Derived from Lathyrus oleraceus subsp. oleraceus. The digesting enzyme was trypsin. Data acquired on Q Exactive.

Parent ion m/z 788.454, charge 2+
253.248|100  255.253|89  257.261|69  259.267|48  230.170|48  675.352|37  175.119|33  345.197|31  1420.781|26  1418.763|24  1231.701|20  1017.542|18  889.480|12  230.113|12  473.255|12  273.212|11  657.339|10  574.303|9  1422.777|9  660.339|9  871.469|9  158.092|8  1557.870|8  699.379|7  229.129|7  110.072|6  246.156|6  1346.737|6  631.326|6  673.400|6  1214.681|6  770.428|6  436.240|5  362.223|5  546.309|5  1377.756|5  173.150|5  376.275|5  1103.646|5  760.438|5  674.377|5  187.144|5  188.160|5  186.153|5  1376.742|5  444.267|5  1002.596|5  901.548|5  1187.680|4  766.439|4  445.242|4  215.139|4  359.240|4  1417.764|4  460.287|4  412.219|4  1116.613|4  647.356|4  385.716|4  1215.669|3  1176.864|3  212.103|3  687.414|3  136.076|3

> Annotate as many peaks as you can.
158.092 -> y1-NH3, 175.119 -> y1, 229.129 -> y2-NH3, 230.170 -> cleaved tag, 246.156 -> y2, 345.197 -> b1, 359.240 -> y3, 460.287 -> y4, 473.255 -> b2, 546.309 -> a3, 574.303 -> b3, 647.356 -> a4, 657.339 -> b4-H2O, 675.352 -> b4, 687.414 -> y6, 770.428 -> b5-H2O, 871.469 -> b6-H2O, 889.480 -> b6, 901.548 -> y8, 1002.596 -> y9, 1017.542 -> b7, 1103.646 -> y10, 1116.613 -> b8, 1214.681 -> y11-NH3, 1231.701 -> y11

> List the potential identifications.
(tmt)-DQTTITQVTIAR, probability 99%

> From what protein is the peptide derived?
Prefoldin subunit 3 (KIW84_014443, A0A9D5BN69, Pisum sativum), residues 158 to 169.